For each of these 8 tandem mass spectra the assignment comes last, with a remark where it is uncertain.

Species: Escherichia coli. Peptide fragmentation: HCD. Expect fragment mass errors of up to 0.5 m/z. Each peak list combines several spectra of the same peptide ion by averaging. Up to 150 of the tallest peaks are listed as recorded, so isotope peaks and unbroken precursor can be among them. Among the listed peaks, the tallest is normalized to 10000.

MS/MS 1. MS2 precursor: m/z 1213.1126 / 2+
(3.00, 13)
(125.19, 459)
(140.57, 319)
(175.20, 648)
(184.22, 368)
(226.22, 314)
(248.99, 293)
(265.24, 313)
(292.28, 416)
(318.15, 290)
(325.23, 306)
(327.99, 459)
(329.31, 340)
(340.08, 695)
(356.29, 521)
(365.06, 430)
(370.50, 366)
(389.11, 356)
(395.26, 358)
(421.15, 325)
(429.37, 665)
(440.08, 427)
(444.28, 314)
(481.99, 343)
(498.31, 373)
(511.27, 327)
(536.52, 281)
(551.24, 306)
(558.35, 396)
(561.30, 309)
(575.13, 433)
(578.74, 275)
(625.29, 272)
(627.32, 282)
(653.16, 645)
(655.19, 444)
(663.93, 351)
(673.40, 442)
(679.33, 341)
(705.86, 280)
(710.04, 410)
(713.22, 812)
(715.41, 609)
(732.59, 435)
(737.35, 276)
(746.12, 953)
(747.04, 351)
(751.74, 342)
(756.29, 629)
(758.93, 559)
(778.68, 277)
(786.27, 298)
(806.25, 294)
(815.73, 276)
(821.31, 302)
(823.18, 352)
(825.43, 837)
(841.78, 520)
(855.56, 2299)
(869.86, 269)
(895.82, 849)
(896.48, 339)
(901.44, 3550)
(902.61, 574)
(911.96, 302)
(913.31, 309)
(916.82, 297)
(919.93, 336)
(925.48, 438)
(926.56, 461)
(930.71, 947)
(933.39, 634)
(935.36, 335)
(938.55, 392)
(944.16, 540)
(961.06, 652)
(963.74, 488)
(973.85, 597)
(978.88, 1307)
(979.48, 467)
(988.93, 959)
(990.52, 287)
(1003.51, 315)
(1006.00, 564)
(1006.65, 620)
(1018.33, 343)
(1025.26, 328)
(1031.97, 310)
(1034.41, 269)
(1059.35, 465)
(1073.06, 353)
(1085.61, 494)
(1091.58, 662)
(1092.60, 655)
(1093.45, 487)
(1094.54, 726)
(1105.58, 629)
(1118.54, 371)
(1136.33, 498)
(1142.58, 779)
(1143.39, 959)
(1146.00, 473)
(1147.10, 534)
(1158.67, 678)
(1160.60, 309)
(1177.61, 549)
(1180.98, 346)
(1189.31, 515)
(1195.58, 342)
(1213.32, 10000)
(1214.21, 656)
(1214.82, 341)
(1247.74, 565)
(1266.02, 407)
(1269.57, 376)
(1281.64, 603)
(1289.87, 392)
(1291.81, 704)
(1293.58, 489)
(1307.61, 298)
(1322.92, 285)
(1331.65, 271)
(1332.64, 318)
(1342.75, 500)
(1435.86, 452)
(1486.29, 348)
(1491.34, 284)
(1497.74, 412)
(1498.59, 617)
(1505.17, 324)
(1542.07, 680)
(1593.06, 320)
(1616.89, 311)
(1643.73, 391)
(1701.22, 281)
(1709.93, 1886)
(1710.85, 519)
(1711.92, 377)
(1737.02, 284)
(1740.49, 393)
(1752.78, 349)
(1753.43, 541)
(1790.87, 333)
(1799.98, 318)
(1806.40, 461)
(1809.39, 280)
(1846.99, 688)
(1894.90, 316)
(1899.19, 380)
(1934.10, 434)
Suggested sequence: AEVDTLSPAQAAELKPMPQSWR - 90%
PTMs: none; Intensity explained: 15%; Order not fixed by the main ion series: E2-S7, P8-A11, A12-E13, L14-K15, P16-M17, P18-W21
Ion assignments: 175.20 y1; 498.31 b5-H2O; 558.35 y4-H2O; 673.40 y5; 855.56 y15^2; 901.44 y7; 902.61 y7 M+1; 1142.58 y9; 1177.61 y21^2; 1342.75 y11; 1709.93 y15; 1710.85 y15 M+1

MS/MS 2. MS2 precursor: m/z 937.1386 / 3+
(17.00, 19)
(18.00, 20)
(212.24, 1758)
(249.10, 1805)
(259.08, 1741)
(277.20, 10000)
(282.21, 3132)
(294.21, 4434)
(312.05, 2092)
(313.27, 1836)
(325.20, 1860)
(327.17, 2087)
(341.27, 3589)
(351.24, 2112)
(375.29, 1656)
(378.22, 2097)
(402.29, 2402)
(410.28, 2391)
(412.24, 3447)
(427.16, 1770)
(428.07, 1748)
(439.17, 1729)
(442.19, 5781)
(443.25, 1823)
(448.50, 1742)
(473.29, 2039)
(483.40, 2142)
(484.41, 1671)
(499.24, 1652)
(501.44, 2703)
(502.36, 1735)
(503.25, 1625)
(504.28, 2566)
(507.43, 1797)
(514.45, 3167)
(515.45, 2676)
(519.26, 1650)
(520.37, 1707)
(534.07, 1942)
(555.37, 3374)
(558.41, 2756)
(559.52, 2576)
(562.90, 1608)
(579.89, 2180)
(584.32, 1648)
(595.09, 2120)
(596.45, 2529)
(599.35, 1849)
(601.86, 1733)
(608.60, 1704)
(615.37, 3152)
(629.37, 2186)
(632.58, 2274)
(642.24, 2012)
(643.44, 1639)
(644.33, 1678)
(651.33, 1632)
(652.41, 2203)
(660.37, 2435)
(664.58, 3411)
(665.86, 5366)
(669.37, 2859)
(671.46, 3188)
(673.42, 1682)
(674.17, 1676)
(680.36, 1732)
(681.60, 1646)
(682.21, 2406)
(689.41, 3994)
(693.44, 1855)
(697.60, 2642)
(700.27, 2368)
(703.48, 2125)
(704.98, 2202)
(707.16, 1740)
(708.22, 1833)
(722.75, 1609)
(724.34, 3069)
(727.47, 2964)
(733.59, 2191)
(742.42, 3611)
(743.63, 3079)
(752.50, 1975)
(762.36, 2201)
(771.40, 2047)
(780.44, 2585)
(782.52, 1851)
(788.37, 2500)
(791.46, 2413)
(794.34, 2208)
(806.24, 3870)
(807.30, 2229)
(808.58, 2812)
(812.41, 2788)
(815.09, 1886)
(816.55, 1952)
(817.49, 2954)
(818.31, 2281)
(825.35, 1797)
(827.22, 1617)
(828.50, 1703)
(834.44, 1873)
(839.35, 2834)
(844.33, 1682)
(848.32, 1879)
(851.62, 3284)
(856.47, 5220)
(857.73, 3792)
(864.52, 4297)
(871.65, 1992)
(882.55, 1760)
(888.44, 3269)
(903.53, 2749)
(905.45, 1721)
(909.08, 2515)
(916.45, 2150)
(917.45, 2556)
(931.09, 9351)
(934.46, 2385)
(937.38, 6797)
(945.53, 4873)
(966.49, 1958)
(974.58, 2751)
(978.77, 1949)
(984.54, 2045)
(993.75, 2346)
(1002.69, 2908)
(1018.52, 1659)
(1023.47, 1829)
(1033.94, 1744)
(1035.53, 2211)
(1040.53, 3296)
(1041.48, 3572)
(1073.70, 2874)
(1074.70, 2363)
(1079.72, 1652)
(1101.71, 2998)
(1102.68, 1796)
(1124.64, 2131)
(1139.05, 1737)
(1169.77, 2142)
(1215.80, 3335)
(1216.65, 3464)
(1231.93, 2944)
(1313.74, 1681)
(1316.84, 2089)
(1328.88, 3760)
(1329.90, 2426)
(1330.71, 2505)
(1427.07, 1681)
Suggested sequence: LQVAAGMANPSPPVGPALGQQGVNIM[Oxidation]EF - 90%
PTMs: oxidation on M26; Intensity explained: 15%; Order not fixed by the main ion series: L1-V3, G6-M7, P10-S11, P12-Q21, G22-V23, M26-F28
Ion assignments: 341.27 b3; 412.24 b4; 442.19 y3; 443.25 y3 M+1; 483.40 b5; 555.37 y4; 651.33 y5-H2O; 669.37 y5; 671.46 b7; 742.42 b8; 825.35 y7; 856.47 b9; 931.09 prec-H2O^3; 1023.47 b11-NH3; 1040.53 b11; 1216.65 b13-H2O

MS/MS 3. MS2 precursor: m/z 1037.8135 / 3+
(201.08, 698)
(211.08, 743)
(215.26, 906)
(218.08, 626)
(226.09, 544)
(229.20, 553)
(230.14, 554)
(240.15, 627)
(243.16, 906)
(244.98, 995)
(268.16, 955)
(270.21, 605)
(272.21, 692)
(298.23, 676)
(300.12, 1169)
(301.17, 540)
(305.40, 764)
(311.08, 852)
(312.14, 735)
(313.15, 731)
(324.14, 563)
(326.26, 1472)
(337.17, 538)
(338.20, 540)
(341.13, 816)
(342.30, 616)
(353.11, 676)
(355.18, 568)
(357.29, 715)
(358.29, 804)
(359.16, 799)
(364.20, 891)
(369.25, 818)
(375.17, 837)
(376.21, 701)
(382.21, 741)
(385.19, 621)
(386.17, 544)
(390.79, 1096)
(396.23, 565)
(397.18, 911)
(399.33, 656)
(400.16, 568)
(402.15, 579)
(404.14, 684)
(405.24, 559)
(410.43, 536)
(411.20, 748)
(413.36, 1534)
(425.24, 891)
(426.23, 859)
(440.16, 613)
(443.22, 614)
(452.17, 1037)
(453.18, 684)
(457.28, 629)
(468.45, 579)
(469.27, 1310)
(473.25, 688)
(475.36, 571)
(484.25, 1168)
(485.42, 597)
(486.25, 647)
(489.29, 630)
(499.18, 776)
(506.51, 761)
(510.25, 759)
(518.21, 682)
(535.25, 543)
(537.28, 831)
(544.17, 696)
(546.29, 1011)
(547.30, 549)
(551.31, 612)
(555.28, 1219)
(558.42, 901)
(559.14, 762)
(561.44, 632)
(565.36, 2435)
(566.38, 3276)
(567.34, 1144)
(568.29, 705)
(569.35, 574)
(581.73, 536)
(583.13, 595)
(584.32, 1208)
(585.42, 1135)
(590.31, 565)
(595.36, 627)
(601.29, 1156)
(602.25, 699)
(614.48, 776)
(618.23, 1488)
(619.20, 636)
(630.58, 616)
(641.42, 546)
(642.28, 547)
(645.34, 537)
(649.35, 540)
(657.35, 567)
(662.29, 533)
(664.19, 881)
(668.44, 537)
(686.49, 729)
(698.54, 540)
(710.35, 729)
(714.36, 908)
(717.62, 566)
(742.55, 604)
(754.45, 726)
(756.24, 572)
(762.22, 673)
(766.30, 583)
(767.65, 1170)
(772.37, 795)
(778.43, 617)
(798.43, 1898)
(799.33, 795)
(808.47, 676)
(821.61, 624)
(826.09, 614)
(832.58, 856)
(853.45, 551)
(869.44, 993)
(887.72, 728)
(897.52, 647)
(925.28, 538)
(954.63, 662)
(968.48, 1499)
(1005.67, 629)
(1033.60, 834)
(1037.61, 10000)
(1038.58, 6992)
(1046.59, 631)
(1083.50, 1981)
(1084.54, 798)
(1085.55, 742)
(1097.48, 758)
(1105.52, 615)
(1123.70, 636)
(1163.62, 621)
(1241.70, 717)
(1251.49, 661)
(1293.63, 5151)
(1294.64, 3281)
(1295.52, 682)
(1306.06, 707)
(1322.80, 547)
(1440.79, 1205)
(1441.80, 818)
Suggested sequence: ATIANMSPEYGATC[Carbamidomethyl]GFFPIDAVTLDYMR - 90%
PTMs: carbamidomethylation on C14; Intensity explained: 16%; Order not fixed by the main ion series: A1-A4, N5-P8, E9-F16, P18-I19, T23-L24, Y26-R28
Ion assignments: 268.16 b3-H2O; 357.29 b4; 469.27 y3; 584.32 y4; 798.43 y6; 799.33 y6 M+1; 897.52 y7; 968.48 y8; 1083.50 y9; 1084.54 y9 M+1; 1163.62 y20^2; 1293.63 y11; 1294.64 y11 M+1; 1440.79 y12; 1441.80 y12 M+1

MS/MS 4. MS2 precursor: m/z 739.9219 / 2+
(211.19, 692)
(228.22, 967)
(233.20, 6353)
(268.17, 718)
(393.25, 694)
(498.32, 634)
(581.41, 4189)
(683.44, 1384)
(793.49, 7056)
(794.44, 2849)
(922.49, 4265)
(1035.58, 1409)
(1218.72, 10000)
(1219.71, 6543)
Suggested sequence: IFPSIQVITSAFR - 90%
PTMs: none; Intensity explained: 82%; Order not fixed by the main ion series: P3-Q6, V7-I8, T9-S10, A11-R13
Ion assignments: 233.20 a2; 393.25 y3; 581.41 y5; 683.44 y12^2; 793.49 y7; 794.44 y7 M+1; 1218.72 y11; 1219.71 y11 M+1

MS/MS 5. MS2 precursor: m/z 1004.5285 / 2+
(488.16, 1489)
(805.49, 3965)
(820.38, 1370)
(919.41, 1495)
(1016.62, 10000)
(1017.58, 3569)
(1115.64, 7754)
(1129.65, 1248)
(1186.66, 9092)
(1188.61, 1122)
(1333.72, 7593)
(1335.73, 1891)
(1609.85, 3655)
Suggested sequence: IEGVEFFAVNTDAQALRK - 90%
PTMs: none; Intensity explained: 84%; Order not fixed by the main ion series: I1-V4, E5-F6, N10-K18
Ion assignments: 805.49 y14^2; 1016.62 y9; 1017.58 y9 M+1; 1115.64 y10; 1186.66 y11; 1333.72 y12; 1609.85 y14

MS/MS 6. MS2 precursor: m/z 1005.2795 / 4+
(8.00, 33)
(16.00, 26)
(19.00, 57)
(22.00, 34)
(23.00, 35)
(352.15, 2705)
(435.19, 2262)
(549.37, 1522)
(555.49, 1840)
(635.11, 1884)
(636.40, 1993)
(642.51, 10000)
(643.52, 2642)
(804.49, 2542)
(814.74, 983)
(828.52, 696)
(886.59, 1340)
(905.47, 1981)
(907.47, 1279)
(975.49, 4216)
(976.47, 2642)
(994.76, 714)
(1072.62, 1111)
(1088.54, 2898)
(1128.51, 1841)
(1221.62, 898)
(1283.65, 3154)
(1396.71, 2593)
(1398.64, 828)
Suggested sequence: C[Carbamidomethyl]QQVTRPVASVGLYIPGGSAPLFSTVLMLATPASIAGC[Carbamidomethyl]K - 60%
Ion assignments: 435.19 y4; 555.49 b10-H2O^2; 635.11 y6; 642.51 b12^2; 975.49 y10; 976.47 y10 M+1; 1088.54 y11; 1221.62 y25-NH3^2 or y25-H2O^2; 1283.65 b12; 1396.71 b13 or y28^2

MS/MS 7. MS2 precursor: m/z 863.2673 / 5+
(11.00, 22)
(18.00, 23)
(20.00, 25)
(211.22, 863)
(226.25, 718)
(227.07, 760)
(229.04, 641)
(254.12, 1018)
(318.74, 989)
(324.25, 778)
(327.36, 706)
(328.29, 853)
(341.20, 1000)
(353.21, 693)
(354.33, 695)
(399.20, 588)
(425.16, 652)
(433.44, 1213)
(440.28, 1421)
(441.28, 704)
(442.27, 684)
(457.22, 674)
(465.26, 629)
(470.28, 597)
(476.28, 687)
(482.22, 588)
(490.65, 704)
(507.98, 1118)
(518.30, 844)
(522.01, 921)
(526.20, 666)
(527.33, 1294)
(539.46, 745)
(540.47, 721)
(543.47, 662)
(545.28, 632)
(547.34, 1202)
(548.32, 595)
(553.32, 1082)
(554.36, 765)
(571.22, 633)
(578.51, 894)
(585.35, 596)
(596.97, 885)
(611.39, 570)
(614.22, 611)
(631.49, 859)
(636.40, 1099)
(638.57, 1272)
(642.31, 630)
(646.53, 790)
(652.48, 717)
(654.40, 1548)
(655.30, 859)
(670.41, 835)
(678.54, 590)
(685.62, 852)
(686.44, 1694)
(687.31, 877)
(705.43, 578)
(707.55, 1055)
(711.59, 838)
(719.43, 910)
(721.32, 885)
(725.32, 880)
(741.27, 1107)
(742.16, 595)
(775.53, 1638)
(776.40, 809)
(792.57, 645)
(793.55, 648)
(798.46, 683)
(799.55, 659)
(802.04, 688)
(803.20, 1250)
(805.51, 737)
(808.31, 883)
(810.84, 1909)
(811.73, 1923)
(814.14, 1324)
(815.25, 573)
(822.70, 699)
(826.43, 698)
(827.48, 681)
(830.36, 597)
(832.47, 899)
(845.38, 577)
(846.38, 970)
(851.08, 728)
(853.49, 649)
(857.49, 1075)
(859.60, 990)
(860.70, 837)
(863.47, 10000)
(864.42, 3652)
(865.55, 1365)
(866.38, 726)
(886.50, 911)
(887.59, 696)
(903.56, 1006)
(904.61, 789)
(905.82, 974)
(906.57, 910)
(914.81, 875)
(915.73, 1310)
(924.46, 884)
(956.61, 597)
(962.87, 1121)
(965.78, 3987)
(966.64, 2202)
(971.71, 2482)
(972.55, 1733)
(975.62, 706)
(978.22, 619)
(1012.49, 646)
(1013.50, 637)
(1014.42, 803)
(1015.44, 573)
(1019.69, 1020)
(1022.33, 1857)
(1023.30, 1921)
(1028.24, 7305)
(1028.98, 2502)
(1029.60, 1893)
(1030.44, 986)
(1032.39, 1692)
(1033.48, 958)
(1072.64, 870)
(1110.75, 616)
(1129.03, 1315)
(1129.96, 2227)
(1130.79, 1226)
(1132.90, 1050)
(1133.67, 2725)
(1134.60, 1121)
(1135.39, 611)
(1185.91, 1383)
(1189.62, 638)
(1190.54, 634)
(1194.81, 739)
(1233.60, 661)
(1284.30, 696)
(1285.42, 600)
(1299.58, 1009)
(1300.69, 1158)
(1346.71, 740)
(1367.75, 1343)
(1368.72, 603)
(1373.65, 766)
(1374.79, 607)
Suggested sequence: GKQPGEVEVPVIGGHSGVTILPLLSQVPGVSFTEQEVADLTK - 90%
PTMs: none; Intensity explained: 15%; Order not fixed by the main ion series: G1-V9, P10-I20, P22-V30, S31-F32, T33-E34, D39-K42
Ion assignments: 476.28 y4; 547.34 y5; 646.53 y6; 775.53 y7; 776.40 y7 M+1; 903.56 y8; 924.46 b9; 971.71 b20^2; 1028.24 b21^2; 1129.96 y21^2; 1133.67 y10; 1134.60 y10 M+1; 1367.75 y12; 1368.72 y12 M+1

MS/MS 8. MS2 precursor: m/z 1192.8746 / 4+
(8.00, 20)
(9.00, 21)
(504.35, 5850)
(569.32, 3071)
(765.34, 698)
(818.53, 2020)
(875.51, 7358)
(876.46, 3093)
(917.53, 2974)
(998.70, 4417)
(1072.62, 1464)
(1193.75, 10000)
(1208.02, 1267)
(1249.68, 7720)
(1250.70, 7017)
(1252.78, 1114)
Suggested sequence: QVQNVSYGTIVNVRPVQIQGGDDSNVIGAIGGAVLGGFLGNTVGGGTGR - 60%
Ion assignments: 504.35 y6; 569.32 b5; 818.53 y9; 875.51 y10; 998.70 b18^2; 1072.62 b10-H2O; 1249.68 y14; 1250.70 y14 M+1